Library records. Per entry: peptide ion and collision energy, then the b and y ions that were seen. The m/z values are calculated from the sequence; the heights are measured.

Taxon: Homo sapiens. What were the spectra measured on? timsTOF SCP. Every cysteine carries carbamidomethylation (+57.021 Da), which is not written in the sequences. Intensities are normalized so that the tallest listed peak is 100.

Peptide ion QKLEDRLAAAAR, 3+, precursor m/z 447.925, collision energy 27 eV
317.193 19 y3
364.730 49 y7^2
388.230 43 y4
422.243 44 y8^2
442.253 37 b7^2
459.267 33 y5
477.772 27 b8^2
486.765 65 y9^2
543.307 100 y10^2
572.352 37 y6
584.328 9 b11^2
607.354 38 y11^2
770.416 12 b6
883.500 11 b7
972.522 19 y9

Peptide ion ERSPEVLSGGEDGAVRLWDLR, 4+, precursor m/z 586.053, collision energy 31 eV
288.203 100 y2
349.677 57 b6^2
449.735 56 b8^2
470.236 27 b4
479.285 45 y7^2
543.314 77 y9^2
571.278 41 b11^2
589.309 29 y4
599.278 30 b5
600.828 60 y10^2
693.860 35 y12^2
698.347 77 b6
702.393 44 y5
722.371 45 y13^2
765.887 56 y14^2
811.431 27 b7
822.429 13 y15^2
898.463 19 b8

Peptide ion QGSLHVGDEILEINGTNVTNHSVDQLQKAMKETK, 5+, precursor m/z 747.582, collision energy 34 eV
248.160 100 y2
377.203 72 y3
462.215 81 b9^2
482.268 24 y8^2
518.757 49 b10^2
523.262 46 b5
622.331 71 b6
636.339 47 y5
639.820 41 b12^2
660.353 58 y11^2
707.376 12 y6
781.894 40 b15^2
794.379 39 b8
835.471 43 y7
923.422 32 b9
929.478 52 y16^2
1036.506 56 b10
1149.590 46 b11

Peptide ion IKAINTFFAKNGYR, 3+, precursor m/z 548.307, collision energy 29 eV
242.186 42 b2
319.174 58 y5^2
395.204 66 y3
509.247 54 y4
609.307 100 y10^2
637.342 42 y5
641.398 66 b6
701.367 45 y12^2
708.379 35 y6
855.447 44 y7

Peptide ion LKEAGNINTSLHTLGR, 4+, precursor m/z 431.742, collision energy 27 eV
242.186 62 b2
292.169 100 y5^2
345.224 41 y3
348.711 44 y6^2
442.751 73 y8^2
446.272 64 y4
499.287 18 b5
583.331 17 y5
613.330 35 b6
613.336 34 y11^2
696.415 68 y6
726.414 51 b7
783.447 19 y7